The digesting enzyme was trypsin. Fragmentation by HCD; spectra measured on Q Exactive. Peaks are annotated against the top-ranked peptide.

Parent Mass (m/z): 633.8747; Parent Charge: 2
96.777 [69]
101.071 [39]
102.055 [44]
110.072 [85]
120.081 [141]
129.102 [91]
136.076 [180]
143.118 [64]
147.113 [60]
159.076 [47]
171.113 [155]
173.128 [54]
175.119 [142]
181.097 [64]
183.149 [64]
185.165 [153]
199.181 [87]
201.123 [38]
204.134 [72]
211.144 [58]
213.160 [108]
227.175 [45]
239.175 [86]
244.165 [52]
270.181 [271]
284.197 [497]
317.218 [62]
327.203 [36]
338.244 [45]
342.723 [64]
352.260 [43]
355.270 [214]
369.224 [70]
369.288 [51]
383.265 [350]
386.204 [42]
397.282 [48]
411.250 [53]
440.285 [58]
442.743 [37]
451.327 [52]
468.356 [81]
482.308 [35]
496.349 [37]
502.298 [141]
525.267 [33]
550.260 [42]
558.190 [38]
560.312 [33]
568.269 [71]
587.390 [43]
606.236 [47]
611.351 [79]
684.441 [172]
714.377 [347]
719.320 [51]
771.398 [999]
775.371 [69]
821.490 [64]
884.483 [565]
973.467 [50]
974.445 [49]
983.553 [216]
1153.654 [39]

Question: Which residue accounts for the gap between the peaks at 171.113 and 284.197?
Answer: Subtraction gives 113.084, which matches the residue mass of leucine or isoleucine (L/I) (113.084).

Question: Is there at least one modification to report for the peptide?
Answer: No, nothing to report.

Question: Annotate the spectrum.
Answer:
| m/z | ion |
|---|---|
| 771.398 | y9 |
| 884.483 | y10 |
| 284.197 | b3 |
| 383.265 | b4 |
| 714.377 | y8 |
| 270.181 | int. GIV |
| 983.553 | y11 |
| 355.270 | a4 |
| 171.113 | b2 |
| 185.165 | int. IV-28 |
| 502.298 | y6 |
| 213.160 | int. IV |
| 129.102 | y1-18 |
| 468.356 | a5 |
| 204.134 | y2 |
| 143.118 | a2 |
| 317.218 | y3 |
| 147.113 | y1 |
| 386.204 | y9(2+) |
| 1153.654 | y13 |
| 442.743 | y10(2+) |
| 496.349 | b5 |

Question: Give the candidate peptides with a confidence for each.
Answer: IGIVLGPDGGALGK
Estimated confidence: 0.99